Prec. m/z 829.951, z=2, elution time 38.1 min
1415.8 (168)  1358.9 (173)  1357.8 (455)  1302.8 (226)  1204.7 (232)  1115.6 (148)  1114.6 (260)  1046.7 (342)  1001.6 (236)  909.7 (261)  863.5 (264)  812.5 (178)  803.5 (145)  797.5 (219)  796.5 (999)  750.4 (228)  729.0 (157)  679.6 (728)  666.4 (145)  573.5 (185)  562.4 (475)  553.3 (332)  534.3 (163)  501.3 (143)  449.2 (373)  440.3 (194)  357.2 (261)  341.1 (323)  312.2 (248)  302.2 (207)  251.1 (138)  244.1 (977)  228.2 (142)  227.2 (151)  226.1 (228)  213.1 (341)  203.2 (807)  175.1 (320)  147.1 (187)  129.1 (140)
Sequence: MAVPDVHLPDVQLPK
Probability correct: 0.99
Molecular formula: C75H123N19O21S; Calculated monoisotopic mass: 1657.8862 Da; Cleavages seen: 9 of 14; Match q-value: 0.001; Source protein: Periaxin (Prx, O55103); Cleavage: one end was not made by the enzyme
Fragment assignments: y1-H2O = 129.1; y1 = 147.1; a2 = 175.1; b2 = 203.2; y2-H2O = 226.1; y2 = 244.1; b3 = 302.2; y3 = 357.2; y10++ = 573.5; y12++ = 679.6; y13++ = 729.0; b7 = 750.4; y7 = 796.5; y7 isotope = 797.5; b8 = 863.5; y8 = 909.7; y9 = 1046.7; b12 = 1302.8; y12 = 1357.8; y12 isotope = 1358.9; b13 = 1415.8

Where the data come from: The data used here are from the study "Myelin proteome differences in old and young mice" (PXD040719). The sample derives from Mus musculus. Cleaved with trypsin. MS instrument: Orbitrap Fusion Lumos | fragmentation: HCD. Low-resolution MS/MS; allow 0.5 m/z on fragment masses.